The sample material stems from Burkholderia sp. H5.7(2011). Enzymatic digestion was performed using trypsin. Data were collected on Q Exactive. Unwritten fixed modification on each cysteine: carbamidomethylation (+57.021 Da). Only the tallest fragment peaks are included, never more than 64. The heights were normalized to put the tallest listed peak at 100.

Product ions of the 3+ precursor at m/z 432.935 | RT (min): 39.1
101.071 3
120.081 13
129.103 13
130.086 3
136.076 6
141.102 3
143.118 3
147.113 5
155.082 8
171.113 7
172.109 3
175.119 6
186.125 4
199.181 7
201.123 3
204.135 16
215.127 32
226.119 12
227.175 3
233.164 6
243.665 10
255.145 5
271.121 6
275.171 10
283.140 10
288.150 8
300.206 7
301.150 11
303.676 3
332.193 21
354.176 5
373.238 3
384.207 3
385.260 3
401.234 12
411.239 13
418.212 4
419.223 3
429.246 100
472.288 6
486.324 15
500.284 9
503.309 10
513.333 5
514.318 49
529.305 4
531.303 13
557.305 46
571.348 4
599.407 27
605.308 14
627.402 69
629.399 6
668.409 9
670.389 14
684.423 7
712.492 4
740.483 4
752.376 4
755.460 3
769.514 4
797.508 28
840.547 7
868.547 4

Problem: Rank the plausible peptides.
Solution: MRLILLGAPGAGK [very strong, 99%]

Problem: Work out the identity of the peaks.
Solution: 147.113 y1, 204.135 y2, 275.171 y3, 332.193 y4, 429.246 y5, 215.127 y5^2, 500.284 y6, 557.305 y7, 670.389 y8, 288.150 b2, 401.234 b3, 201.123 b3^2, 514.318 b4, 627.402 b5, 740.483 b6, 797.508 b7, 868.547 b8, 129.103 y1-18, 130.086 y1-17, 186.125 y2-18, 271.121 b2-17, 384.207 b3-17, 373.238 a3, 486.324 a4, 599.407 a5, 712.492 a6, 769.514 a7, 840.547 a8, 143.118 int(LG-28), 155.082 int(PG), 171.113 int(LG), 199.181 int(LI-28), 226.119 int(GAP), 227.175 int(LI), 283.140 int(GAPG)

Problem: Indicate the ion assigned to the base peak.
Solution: m/z 429.246 = y5; the last 5 residues (PGAGK), charge 1+.

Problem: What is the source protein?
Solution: Adenylate kinase (adk, A0AA88Z8J3, Burkholderia cepacia), residues 1 to 13; the same sequence is also encoded elsewhere (other genes: 1).

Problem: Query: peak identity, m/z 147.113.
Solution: m/z 147.113: y1, the last residue (K), charge 1+.

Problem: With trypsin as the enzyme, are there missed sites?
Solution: The peptide has 1, after R2.